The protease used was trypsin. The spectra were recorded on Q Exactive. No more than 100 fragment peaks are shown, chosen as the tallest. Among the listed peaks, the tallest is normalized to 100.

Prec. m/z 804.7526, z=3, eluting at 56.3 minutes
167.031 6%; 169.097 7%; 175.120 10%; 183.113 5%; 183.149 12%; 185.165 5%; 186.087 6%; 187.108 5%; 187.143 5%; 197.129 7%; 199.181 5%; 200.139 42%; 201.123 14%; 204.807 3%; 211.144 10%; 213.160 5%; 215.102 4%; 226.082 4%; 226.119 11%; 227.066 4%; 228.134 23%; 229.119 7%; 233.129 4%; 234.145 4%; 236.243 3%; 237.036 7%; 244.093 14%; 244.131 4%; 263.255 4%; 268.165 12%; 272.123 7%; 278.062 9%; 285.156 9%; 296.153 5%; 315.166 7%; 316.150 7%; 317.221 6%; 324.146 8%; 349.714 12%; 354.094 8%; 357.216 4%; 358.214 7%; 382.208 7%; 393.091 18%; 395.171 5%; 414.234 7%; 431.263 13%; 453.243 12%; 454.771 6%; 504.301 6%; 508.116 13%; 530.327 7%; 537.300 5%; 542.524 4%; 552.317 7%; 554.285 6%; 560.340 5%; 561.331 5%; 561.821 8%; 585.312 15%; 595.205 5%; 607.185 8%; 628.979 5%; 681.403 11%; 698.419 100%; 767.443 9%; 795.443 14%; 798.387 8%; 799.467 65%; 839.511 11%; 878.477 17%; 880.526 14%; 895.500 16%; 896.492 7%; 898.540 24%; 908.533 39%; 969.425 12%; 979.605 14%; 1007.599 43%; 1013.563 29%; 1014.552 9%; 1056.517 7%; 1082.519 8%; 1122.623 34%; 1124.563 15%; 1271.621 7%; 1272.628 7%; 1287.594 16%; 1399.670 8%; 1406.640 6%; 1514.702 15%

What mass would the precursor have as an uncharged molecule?
Multiplying (m/z − 1.00728) by 3 gives a neutral mass of 2411.236 Da.

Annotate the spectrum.
317.221 [y3 +AVK] | 431.263 [y4 +N] | 530.327 [y5 +V] | 698.419 [y7 +PA] | 349.714 [y7^2] | 799.467 [y8 +T] | 898.540 [y9 +V] | 1013.563 [y10 +D] | 228.134 [b2 +NL] | 315.166 [b3 +S] | 585.312 [b5 +NR] | 795.443 [b7 +PI] | 908.533 [b8 +L] | 454.771 [b8^2] | 1007.599 [b9 +V] | 504.301 [b9^2] | 1122.623 [b10 +D] | 561.821 [b10^2] | 1271.621 [b11 +C[Methylthio]] | 1399.670 [b12 +Q] | 1514.702 [b13 +D] | 414.234 [y4-NH3] | 681.403 [y7-NH3] | 880.526 [y9-H2O] | 1272.628 [y12-H2O] | 798.387 [b14-H2O^2] | 1124.563 [b21-H2O^2] | 200.139 [a2] | 979.605 [a9] | 169.097 [int PA] | 183.113 [int LS-H2O] | 183.149 [int PI-CO] | 185.165 [int LV-CO] | 186.087 [int NA] | 187.108 [int VD-CO] | 201.123 [int LS] | 211.144 [int PI] | 213.160 [int LV] | 215.102 [int VD] | 244.093 [int QD] | 268.165 [int PAV] | 278.062 [int C[Methylthio]Q] | 285.156 [int AVN] | 316.150 [int DVT] | 382.208 [int PAVN] | 393.091 [int DC[Methylthio]Q] | 453.243 [int PAVNA] | 508.116 [int DC[Methylthio]QD] | 552.317 [int PAVNAV]

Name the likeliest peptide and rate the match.
NLSNRPILVDC[Methylthio]QDVTPAVNAVK
Confidence in the match: very high